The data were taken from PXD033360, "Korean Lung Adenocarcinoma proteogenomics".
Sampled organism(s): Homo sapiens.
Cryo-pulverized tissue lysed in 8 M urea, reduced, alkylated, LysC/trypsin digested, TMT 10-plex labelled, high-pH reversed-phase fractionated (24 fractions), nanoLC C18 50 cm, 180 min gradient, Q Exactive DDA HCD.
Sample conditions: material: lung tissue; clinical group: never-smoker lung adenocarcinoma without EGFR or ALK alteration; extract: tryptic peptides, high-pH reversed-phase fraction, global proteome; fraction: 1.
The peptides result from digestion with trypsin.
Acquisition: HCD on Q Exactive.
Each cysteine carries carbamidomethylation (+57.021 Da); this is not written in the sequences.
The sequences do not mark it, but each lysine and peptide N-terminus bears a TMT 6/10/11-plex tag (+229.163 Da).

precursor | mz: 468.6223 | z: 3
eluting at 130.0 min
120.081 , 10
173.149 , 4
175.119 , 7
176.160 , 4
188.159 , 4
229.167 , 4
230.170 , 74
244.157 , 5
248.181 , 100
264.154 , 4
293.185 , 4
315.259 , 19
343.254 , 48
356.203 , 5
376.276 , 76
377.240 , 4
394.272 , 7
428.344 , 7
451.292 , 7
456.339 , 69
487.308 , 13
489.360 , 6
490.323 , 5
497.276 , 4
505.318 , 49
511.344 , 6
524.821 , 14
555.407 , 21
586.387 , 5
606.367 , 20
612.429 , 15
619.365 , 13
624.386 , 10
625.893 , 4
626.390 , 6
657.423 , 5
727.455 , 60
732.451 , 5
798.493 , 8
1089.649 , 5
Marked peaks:
230.170: intact tag
244.157: y2-18^2+
315.259: a1
343.254: b1
376.276: y1
428.344: a2
456.339: b2
487.308: y2-18
505.318: y2
555.407: b3
606.367: y3
612.429: b4
727.455: b5
798.493: b6
Ranking:
  IIVGDATEK, probability 99%
Modified residues: only the fixed ones
Molecular formula: C57[13C]8H112N12[15N]2O19
Calculated mass: 1402.8437 Da
Mass error: +1.0 ppm
Intensity explained: 66%
Cleavages seen: 8 of 8
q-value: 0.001
From protein: Splicing factor 45 (RBM17, Q96I25)
Protein's organism: Homo sapiens
Observed mass: 1402.845 Da